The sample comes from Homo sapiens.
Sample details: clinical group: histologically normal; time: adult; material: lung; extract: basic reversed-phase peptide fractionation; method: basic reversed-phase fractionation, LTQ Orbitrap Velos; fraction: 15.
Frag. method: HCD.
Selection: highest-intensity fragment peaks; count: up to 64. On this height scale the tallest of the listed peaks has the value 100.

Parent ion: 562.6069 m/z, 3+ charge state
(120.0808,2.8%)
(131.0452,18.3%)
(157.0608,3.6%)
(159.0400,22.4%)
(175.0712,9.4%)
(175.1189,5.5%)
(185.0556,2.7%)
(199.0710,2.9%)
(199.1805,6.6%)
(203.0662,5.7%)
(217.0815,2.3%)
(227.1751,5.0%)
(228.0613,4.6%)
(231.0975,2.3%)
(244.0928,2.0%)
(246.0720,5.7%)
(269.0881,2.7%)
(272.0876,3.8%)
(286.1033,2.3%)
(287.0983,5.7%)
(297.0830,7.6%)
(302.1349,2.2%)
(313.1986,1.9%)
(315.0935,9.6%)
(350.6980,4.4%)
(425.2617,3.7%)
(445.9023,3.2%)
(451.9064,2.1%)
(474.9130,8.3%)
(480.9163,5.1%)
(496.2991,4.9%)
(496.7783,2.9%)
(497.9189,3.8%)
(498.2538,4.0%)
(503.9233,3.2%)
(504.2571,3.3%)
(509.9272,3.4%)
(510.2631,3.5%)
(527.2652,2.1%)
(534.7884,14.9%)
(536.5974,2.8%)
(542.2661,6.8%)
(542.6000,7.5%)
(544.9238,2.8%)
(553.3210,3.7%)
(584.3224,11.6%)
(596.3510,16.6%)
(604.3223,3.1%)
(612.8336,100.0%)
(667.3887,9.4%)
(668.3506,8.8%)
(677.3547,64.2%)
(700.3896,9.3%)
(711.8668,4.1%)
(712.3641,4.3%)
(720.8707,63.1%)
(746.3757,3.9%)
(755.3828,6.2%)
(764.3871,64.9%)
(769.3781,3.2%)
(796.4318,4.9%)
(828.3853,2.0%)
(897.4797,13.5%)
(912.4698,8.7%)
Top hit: [+43.0058]-DSSEGVRPDGFAHIR - 99%
Chemical formula: C70H108N24O25; Share of listed intensity explained: 75%; Bonds covered: 11 of 14; Source protein: Collagen alpha-3(VI) chain (COL6A3, P12111); Location: 1442-1456; Protein's organism: Homo sapiens; Neutral mass: 1684.799 Da; Order not fixed by the main ion series: P8-D9, G10-F11, H13-I14
Marked peaks: [(120.0808, "imm F"), (131.0452, "a_1"), (157.0608, "int SS-H2O"), (159.0400, "b_1"), (175.0712, "int SS"), (175.1189, "y_1"), (199.0710, "int SE-H2O"), (217.0815, "int SE"), (228.0613, "b_2-H2O"), (246.0720, "b_2"), (313.1986, "int GVR"), (315.0935, "b_3-H2O"), (350.6980, "y_6^2"), (425.2617, "y_3"), (451.9064, "y_12^3"), (480.9163, "y_13^3"), (496.2991, "y_4"), (509.9272, "y_14^3"), (510.2631, "y_14^3 13C"), (534.7884, "y_9^2"), (584.3224, "y_10^2"), (604.3223, "y_11-NH3^2"), (612.8336, "y_11^2"), (668.3506, "y_12-H2O^2"), (677.3547, "y_12^2"), (700.3896, "y_6"), (711.8668, "y_13-H2O^2"), (712.3641, "y_13-NH3^2"), (720.8707, "y_13^2"), (755.3828, "y_14-H2O^2"), (764.3871, "y_14^2"), (912.4698, "y_8")]
Further peaks fit a co-eluting peptide: LLTEAPLNPR (2+), giving b_2 227.1751, y_5 596.3510, y_6 667.3887, y_7 796.4318, y_8 897.4797